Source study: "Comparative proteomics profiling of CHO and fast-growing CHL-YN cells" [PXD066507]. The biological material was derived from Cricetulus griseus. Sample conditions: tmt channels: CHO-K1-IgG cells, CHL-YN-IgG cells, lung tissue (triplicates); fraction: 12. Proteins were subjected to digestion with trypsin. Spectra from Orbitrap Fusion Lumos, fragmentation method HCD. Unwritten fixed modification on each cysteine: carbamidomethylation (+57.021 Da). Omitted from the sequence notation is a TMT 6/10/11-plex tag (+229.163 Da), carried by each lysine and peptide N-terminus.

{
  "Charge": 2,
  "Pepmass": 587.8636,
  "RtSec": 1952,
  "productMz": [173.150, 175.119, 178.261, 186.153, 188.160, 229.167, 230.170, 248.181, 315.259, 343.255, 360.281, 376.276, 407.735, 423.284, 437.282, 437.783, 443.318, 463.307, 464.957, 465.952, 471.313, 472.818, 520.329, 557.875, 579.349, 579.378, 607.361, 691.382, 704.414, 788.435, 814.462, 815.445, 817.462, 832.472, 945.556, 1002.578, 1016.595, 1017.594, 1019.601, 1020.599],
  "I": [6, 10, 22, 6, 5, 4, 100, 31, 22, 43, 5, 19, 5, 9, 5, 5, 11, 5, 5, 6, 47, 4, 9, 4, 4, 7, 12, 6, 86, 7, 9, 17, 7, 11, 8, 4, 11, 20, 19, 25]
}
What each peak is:
| m/z | ion |
|---|---|
| 376.276 | y1 +K |
| 463.307 | y2 +S |
| 520.329 | y3 +G |
| 607.361 | y4 +S |
| 704.414 | y5 +P |
| 832.472 | y6 +Q |
| 343.255 | b1 +L |
| 471.313 | b2 +Q |
| 814.462 | y6-H2O |
| 815.445 | y6-NH3 |
| 407.735 | y6-H2O(2+) |
| 315.259 | a1 |
| 443.318 | a2 |
| 579.349 | precursor-NH3(2+) |
| 230.170 | intact tag |
Candidates:
1. LQPSGSK, almost certain, 99%
Theoretical neutral mass: 1173.7123 Da
Mass error: +0.3 ppm
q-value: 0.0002
From protein: ATP-dependent DNA helicase (Recql, G3HH18)
Position in protein: 630-636
Organism: Cricetulus griseus
Observed mass: 1173.713 Da